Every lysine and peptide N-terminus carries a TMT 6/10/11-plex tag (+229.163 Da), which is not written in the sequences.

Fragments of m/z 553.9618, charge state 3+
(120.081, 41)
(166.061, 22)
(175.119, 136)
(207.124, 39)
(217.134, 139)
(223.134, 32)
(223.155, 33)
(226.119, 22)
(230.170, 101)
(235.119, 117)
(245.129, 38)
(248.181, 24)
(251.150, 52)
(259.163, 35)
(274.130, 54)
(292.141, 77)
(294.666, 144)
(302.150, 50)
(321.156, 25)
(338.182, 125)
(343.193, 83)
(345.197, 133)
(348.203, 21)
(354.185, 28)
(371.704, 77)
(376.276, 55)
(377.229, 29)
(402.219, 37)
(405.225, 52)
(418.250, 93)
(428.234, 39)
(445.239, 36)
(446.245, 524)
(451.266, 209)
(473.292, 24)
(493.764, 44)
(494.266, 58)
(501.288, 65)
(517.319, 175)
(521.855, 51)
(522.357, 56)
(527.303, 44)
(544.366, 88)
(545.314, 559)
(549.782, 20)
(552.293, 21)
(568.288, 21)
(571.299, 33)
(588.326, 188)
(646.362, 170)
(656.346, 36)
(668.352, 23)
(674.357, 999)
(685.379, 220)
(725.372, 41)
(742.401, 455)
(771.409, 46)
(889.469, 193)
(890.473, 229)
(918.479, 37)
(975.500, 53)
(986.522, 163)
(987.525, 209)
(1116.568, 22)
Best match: DTVEPFGPHLYR
Probability: 0.99
Molecular formula: C74[13C]4H115N18[15N]O21 | Calculated mass: 1658.8619 Da | Mass error: +1.0 ppm | Share of listed intensity explained: 83% | Bond coverage: 11 of 11 | Observed mass: 1658.864 Da | Order not fixed by the main ion series: none
Peak assignments: Imm-F at 120.081; y1 at 175.119; PH-CO internal at 207.124; PF-CO internal at 217.134; HL-CO internal at 223.155; intact tag at 230.170; PH internal at 235.119; PF internal at 245.129; HL internal at 251.150; GPH internal at 292.141; y4^2+ at 294.666; PFG internal at 302.150; y2-NH3 at 321.156; y2 at 338.182; y5^2+ at 343.193; b1 at 345.197; PHL internal at 348.203; y6^2+ at 371.704; GPHL internal at 405.225; a2 at 418.250; b2-H2O at 428.234; y7^2+ at 445.239; b2 at 446.245; y3 at 451.266; y8^2+ at 493.764; a3 at 517.319; b3-H2O at 527.303; b3 at 545.314; y4-NH3 at 571.299; y4 at 588.326; a4 at 646.362; b4-H2O at 656.346; y5-NH3 at 668.352; b4 at 674.357; y5 at 685.379; y6-NH3 at 725.372; y6 at 742.401; b5 at 771.409; y7 at 889.469; b6 at 918.479; b7 at 975.500; y8 at 986.522

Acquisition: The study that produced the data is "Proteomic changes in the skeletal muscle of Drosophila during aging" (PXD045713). Species of origin: Drosophila melanogaster. Sample conditions: run type: fraction series; strain: w1118; material: thorax (skeletal muscle), male; mixed conditions: age 1 week and 8 weeks; fraction: 14. Protease used: trypsin. Note that the data were acquired on Orbitrap Fusion with HCD fragmentation.